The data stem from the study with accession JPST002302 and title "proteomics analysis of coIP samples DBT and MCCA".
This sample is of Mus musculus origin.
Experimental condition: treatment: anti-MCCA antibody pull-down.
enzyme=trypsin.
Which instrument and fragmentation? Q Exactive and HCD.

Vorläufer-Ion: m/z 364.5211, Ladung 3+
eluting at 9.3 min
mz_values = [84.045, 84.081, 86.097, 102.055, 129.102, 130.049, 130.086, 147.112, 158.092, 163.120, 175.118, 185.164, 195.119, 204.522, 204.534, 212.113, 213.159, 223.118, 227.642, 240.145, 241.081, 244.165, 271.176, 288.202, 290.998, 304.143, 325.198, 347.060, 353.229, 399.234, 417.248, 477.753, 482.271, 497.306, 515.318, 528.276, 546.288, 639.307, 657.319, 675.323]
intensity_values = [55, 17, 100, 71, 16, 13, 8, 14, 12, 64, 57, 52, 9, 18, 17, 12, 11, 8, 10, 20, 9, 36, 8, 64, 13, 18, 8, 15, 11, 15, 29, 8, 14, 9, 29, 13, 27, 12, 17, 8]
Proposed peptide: M(+15.99)RIEEEIR (99%)
Precursor error: -2.4 ppm
Intensity explained: 56%
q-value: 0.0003
From protein: Plectin (Plec, Q9QXS1)
Species: Mus musculus
Order not fixed by the main ion series: M1-R2, I3-E4
Peak assignments: 175.12: y1 | 288.20: y2 | 417.25: y3 | 546.29: y4 | 304.14: b2 | 158.09: y1-NH3 | 271.18: y2-NH3 | 399.23: y3-H2O | 528.28: y4-H2O | 657.32: y5-H2O | 240.15: b2-CH4SO | 353.23: b3-CH4SO | 482.27: b4-CH4SO | 84.05: imm. E-H2O | 86.10: imm. L/I | 102.06: imm. E